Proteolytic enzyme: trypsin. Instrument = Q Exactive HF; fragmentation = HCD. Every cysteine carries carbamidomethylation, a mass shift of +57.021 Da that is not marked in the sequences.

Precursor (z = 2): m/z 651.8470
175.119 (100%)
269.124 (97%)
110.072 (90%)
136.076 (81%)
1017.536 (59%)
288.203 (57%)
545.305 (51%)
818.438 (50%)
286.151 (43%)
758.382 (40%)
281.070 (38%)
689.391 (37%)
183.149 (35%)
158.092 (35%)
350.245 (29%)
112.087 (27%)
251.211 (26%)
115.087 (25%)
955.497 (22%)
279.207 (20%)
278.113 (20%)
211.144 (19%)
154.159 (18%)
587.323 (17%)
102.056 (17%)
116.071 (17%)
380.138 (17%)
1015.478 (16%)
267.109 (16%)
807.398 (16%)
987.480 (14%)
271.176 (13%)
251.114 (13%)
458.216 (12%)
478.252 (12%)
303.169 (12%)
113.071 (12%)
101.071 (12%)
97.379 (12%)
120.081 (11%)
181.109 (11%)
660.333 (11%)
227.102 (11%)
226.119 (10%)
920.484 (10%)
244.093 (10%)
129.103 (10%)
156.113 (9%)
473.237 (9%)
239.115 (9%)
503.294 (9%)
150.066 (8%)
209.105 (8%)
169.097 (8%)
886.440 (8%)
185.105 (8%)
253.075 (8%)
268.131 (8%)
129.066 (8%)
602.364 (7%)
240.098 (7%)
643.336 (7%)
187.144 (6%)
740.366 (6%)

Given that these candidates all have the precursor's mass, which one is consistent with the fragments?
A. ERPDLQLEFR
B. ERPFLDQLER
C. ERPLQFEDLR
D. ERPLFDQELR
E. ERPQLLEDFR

D (ERPLFDQELR).

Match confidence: high
Assignments: {"101.071": "Imm-Q", "102.056": "a1", "112.087": "Imm-R-NH3", "120.081": "Imm-F", "158.092": "y1-NH3", "175.119": "y1", "183.149": "int PL-CO", "211.144": "int PL", "244.093": "int DQ", "269.124": "b2-NH3", "271.176": "y2-NH3", "286.151": "b2", "288.203": "y2", "473.237": "int PLFD", "545.305": "y4", "587.323": "y9++", "643.336": "parent-NH3++", "660.333": "y5", "740.366": "b6-H2O", "758.382": "b6", "807.398": "y6", "886.440": "b7", "920.484": "y7", "1015.478": "b8", "1017.536": "y8"}